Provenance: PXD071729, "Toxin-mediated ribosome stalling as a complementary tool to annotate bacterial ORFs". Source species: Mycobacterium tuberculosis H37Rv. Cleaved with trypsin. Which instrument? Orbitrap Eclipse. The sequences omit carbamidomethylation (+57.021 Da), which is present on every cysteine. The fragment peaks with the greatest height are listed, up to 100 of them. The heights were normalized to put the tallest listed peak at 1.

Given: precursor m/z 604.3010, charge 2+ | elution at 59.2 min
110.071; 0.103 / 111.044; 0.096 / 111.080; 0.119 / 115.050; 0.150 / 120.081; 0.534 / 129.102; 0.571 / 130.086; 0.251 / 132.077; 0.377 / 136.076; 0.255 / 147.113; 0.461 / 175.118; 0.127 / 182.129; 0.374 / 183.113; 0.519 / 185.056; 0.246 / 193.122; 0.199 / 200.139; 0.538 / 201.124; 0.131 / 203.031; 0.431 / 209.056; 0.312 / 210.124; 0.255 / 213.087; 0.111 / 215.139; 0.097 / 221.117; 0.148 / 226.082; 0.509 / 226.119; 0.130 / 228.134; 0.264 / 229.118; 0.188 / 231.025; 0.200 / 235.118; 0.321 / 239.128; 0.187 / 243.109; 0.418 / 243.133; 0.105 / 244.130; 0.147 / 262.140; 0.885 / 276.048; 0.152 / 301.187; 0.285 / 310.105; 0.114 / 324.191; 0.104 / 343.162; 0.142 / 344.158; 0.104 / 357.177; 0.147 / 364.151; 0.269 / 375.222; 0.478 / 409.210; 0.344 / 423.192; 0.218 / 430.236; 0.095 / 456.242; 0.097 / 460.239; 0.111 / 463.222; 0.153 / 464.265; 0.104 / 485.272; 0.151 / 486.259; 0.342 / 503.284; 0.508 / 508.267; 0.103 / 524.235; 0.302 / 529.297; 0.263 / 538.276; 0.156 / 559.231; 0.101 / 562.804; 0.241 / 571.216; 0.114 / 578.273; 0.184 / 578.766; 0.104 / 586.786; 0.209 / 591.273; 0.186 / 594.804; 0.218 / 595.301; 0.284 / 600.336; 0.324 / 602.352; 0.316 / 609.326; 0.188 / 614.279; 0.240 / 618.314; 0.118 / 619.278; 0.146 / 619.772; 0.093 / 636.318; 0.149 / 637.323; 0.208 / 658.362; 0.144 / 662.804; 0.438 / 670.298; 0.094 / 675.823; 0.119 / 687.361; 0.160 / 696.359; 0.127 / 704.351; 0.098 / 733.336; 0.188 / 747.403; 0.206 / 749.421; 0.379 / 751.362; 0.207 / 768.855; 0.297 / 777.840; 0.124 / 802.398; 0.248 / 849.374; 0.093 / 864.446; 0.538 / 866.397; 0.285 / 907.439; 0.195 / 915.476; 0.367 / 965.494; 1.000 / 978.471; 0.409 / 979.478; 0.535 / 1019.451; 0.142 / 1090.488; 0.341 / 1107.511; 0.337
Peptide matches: {"NQTDFVQIDK": 0.99}
Elemental formula: C52H82N14O19 | Theoretical neutral mass: 1206.5881 Da | Precursor error: -0.5 ppm | Bonds covered: 8 of 9 | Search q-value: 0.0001 | Source protein: Hydrolase Rv0480c (Rv0480c, P9WJ01) | Protein positions: 266-275
Matched peaks:
120.081,imm. F
129.102,y1-H2O
130.086,y1-NH3
147.113,y1
226.082,b2-NH3
243.109,b2
244.130,y2-H2O
262.140,y2
344.158,b3
357.177,internal-QID
364.151,internal-TDF
375.222,y3
463.222,internal-TDFV
485.272,y4-H2O
486.259,y4-NH3
503.284,y4
538.276,y9-H2O^2
595.301,precursor-H2O^2
602.352,y5
749.421,y6
864.446,y7
965.494,y8
Further peaks fit a co-eluting peptide: QVLDNLTM(ox)EK [z=2] - b2 228.134, y3 423.192, y5 637.323, y6 751.362, y7 866.397, y8 979.478